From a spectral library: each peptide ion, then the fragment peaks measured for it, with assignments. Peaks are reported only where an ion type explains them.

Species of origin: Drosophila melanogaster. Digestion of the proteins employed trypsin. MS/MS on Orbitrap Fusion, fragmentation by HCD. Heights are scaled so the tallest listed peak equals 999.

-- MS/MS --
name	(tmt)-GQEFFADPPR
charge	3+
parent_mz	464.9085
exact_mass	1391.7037
       MZ        RA annotation
  369.225       999        y3
  544.294       780        b3
  120.081       764 F immonium
  415.251       297        b2
  175.119       279        y1
  516.299       279        a3
  691.363       260        b4
  663.368       153        a4
  272.172        88        y2
  387.256        87        a2
  287.192        85        b1
  352.199        83    y3-NH3
  351.215        80    y3-H2O
  255.146        65    y2-NH3
  230.171        53 cleaved tag
  555.290        47        y5
  702.359        42        y6
  185.116        36      y3^2
  191.118        30 internal FA-CO
  398.224        26    b2-NH3
  484.253        26        y4
  810.437        25        a5
  838.432        23        b5
  158.093        19    y1-NH3
  219.113        15 internal FA
  527.268        15    b3-NH3
  195.113        13 internal PP
  254.162        11    y2-H2O
  334.140        11 internal FAD
P(correct): 99%

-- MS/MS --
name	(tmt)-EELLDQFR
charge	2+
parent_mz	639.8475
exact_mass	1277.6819
       MZ        RA annotation
  450.246       999        y3
  829.452       991        b5
  601.340       614        b3
  488.256       474        b2
  175.119       473        y1
  230.171       462 cleaved tag
  714.424       311        b4
  359.213       239        b1
  120.081       236 F immonium
  957.511       214        b6
  158.093       194    y1-NH3
  791.442       191        y6
  920.486       183        y7
  305.161       149    y2-NH3
  331.218       141        a1
  460.261       113        a2
  573.345        98        a3
  432.236        87    y3-H2O
  433.220        85    y3-NH3
  322.188        82        y2
  678.358        81        y5
  565.274        72        y4
  244.093        70 internal DQ
  929.519        64        a6
  548.247        56    y4-NH3
  229.119        56 internal LD
  686.430        53        a4
  630.842        35 precursor-H2O^2
P(correct): 99%

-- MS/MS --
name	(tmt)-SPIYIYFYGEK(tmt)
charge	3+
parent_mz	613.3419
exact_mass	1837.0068
       MZ        RA annotation
  690.402       999        b4
  136.076       982 Y immonium
  562.339       808        y3
  803.486       584        b5
  376.275       563        y1
  120.081       527 F immonium
  230.170       435 cleaved tag
  527.339       416        b3
  725.403       400        y4
  966.549       222        b6
  505.318       199        y2
  317.202       159        b1
  872.471       155        y5
  283.144       138 internal YF-CO
  662.406       128        a4
  499.344       107        a3
  775.490        88        a5
 1035.536        44        y6
  938.553        42        a6
  544.328        36    y3-H2O
  221.092        33 internal YG
  487.308        33    y2-H2O
  311.138        33 internal YF
  211.144        28 internal PI
P(correct): 99%

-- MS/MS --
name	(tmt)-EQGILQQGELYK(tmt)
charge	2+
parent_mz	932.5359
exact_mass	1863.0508
       MZ        RA annotation
  230.170       999 cleaved tag
  376.275       506        y1
  657.377       489        b4
  544.293       447        b3
  770.461       349        b5
  629.382       333        a4
  838.487       290        y5
  487.271       280        b2
  359.212       277        b1
  539.339       269        y2
  898.520       252        b6
  652.423       209        y3
 1212.641       178        b9
  966.546       176        y6
  331.218       168        a1
 1207.688       168        y8
 1094.604       138        y7
  924.021       136 precursor-NH3^2
 1026.577       128        b7
  459.276        90        a2
 1077.578        90    y7-NH3
 1325.725        76       b10
  949.519        74    y6-NH3
  781.465        70        y4
 1377.794        69       y10
 1184.646        65        a9
  870.525        56        a6
 1083.599        55        b8
 1488.792        48       b11
  516.298        41        a3
  299.171        35 internal QGI
  998.586        34        a7
  923.528        33 precursor-H2O^2
  242.150        32 internal LQ
P(correct): 99%

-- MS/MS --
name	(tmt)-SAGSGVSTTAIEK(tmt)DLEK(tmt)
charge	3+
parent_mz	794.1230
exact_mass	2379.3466
       MZ        RA annotation
  230.170       999 cleaved tag
  376.276       421        y1
  618.402       281        y3
  882.485       258 b14^2 13C
  589.314       192        b5
  317.202       169        b1
  688.382       155        b6
  881.983       142     b14^2
  733.430       131        y4
  505.319       120        y2
  788.454       113 precursor-NH3^3
  388.239       103        b2
 1048.547       100       b10
  545.847        92      y5^2
  775.415        85        b7
  532.293        80        b4
  445.261        73        b3
  660.388        70        a6
  847.495        66 y11^2 13C
 1219.730        62        y6
  360.244        60        a2
 1090.686        58        y5
  977.513        55        b9
  610.369        50      y6^2
 1291.679        48   b12 13C
  666.910        47      y7^2
  846.995        46     y11^2
  876.463        44        b8
 1290.674        44       b12
 1161.632        43       b11
P(correct): 99%

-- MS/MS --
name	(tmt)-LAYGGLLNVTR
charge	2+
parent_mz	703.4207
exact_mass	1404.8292
       MZ        RA annotation
  230.170       999 cleaved tag
  804.482       504        b6
 1063.590       503       y10
  343.254       411        b1
  691.398       338        b5
  414.291       337        b2
  175.119       328        y1
  315.259       294        a1
  992.553       288        y9
 1031.609       234        b8
  829.490       219        y8
  917.566       190        b7
  577.355       120        b3
  776.487       113        a6
  259.140       113    y2-NH3
  472.251        81    y4-NH3
  228.134        80 internal LN
  136.076        73 Y immonium
  634.377        65        b4
  386.296        65        a2
  158.093        62    y1-NH3
  276.167        55        y2
  772.468        54        y7
  489.278        43        y4
  549.360        42        a3
 1130.676        41        b9
  694.417        40 precursor-H2O^2
  375.235        39        y3
  602.362        38        y5
  201.123        30 internal VT
P(correct): 99%